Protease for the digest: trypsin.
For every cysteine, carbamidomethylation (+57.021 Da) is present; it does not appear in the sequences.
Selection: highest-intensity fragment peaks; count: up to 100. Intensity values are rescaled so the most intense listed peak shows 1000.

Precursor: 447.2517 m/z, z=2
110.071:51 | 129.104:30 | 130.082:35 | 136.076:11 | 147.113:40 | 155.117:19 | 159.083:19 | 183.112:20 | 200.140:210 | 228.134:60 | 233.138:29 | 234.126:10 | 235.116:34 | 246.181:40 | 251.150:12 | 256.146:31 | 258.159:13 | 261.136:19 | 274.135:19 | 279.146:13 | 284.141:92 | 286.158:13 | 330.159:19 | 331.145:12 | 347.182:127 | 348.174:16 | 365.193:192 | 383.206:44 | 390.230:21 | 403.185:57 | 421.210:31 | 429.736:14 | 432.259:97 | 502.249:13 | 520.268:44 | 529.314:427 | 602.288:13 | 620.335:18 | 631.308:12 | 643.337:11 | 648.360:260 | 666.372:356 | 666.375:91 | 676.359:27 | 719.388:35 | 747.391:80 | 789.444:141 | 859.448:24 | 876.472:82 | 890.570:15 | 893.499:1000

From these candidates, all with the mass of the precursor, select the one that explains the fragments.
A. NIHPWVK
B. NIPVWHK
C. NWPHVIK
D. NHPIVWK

Pick A, NIHPWVK. Per candidate, the matched b and y ions number 9 for A, 5 for B, 3 for C and 4 for D.

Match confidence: 99%
Labelled peaks:
| m/z | ion |
|---|---|
| 147.113 | y1 +K |
| 246.181 | y2 +V |
| 432.259 | y3 +W |
| 529.314 | y4 +P |
| 666.372 | y5 +H |
| 390.230 | y6^2 +I |
| 228.134 | b2 +NI |
| 365.193 | b3 +H |
| 747.391 | b6 +PWV |
| 129.104 | y1-H2O |
| 347.182 | b3-H2O |
| 200.140 | a2 |
| 893.499 | precursor |
| 251.150 | int(IH) |
| 256.146 | int(PW-CO) |
| 284.141 | int(PW) |
| 383.206 | int(PWV) |
| 520.268 | int(HPWV) |
| 110.071 | imm(H) |